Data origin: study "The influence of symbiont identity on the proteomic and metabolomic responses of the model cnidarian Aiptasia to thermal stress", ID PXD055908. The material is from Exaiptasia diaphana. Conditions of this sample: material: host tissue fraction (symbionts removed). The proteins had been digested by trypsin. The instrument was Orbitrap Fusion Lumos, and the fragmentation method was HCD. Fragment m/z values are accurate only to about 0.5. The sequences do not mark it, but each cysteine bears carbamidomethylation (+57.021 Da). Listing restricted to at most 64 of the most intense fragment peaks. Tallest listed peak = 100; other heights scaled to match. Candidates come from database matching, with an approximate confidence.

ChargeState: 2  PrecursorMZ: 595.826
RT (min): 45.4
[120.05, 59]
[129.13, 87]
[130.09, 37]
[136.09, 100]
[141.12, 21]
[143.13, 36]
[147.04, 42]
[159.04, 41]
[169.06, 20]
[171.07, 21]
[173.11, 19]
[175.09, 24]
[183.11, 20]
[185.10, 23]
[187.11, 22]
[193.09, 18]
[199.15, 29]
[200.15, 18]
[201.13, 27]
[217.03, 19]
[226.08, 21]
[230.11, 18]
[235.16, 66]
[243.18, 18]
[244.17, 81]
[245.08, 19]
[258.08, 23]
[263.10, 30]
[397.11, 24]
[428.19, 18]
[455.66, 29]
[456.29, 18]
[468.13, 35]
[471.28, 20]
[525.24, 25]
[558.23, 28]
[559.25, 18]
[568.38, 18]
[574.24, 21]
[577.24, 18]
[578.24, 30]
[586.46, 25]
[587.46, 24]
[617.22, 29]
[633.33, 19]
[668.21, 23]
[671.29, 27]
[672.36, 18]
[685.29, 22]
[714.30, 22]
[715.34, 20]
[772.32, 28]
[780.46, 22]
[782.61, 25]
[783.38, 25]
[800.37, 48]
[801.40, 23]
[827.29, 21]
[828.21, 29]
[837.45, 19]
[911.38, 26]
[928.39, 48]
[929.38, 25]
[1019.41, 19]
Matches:
1) VYQELSNIPK	99%
Explained intensity: 36%
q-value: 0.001
Order not shown by the fragments: V1-Y2, N7-I8
Peak labels: y1 = 147.04 | y2 = 244.17 | y4 = 471.28 | y5 = 558.23 | y6 = 671.29 | y7 = 800.37 | y8 = 928.39 | b2 = 263.10 | b5 = 633.33 | y1-H2O = 129.13 | y2-H2O = 226.08 | y8-NH3 = 911.38 | a2 = 235.16 | imm Y = 136.09 | y7 13C = 801.40